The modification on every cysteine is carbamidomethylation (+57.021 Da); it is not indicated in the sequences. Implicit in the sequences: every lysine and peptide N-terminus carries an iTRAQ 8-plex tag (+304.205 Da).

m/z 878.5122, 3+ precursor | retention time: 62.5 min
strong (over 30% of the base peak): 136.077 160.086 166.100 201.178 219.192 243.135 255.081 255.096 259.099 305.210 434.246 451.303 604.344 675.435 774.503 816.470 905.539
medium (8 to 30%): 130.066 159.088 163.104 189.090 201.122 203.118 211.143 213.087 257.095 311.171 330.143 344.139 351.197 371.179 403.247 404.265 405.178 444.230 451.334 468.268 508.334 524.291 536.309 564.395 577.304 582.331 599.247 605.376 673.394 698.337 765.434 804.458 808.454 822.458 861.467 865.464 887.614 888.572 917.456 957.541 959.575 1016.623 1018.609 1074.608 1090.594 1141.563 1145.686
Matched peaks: 564.395 = y2 +LK, 905.539 = y5 +PDE, 1018.609 = y6 +I, 675.435 = b4, 774.503 = b5 +V, 1016.623 = b7 +LE, 865.464 = y12-NH3²⁺, 305.210 = cleaved tag
Best match: VLGTVLEQLTQEIPDELK
P(correct): 0.90
Next best: none
Modifications: only the fixed ones | Calculated mass: 2632.5149 Da | Matched intensity: 14% | Bond coverage: 6 of 17 | Measured neutral mass: 2632.515 Da

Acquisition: The sample analysed here came from Arachis hypogaea. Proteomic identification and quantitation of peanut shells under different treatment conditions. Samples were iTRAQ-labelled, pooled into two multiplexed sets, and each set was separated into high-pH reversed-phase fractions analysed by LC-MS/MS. Conditions of this sample: run type: fraction series; material: shell; extract: high-pH reversed-phase peptide fraction; itraq channels: mixed treatment conditions. The proteins underwent trypsin digestion. The mass spectrometer was TripleTOF 5600.